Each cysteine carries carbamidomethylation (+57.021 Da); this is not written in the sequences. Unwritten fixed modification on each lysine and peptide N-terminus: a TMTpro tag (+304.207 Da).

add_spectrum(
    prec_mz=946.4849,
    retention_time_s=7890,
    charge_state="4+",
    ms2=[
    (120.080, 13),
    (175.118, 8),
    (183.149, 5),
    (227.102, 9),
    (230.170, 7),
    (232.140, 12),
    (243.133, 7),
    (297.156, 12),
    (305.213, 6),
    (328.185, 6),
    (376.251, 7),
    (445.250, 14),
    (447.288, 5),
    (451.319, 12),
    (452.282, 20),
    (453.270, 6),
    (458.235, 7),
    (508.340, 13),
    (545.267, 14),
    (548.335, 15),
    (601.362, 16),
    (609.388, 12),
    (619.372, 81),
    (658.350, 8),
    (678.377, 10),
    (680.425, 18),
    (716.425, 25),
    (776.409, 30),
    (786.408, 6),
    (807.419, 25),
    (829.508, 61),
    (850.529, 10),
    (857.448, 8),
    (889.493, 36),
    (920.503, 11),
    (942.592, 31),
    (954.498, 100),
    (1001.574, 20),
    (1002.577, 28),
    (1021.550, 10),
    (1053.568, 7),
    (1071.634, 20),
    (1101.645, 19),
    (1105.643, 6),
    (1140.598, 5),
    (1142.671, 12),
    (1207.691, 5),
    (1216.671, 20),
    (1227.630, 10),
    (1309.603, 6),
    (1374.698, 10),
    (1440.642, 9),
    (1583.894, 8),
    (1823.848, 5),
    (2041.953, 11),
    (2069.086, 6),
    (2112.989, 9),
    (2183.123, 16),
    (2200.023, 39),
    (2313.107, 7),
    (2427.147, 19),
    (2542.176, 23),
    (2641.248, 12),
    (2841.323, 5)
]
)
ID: unassigned

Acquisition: Sample organism: Mus musculus. Recorded for this sample: material: chondrocytes; extract: total protein (unenriched); fraction: 09. Proteolytic enzyme: trypsin. Spectra were acquired on Orbitrap Fusion Lumos.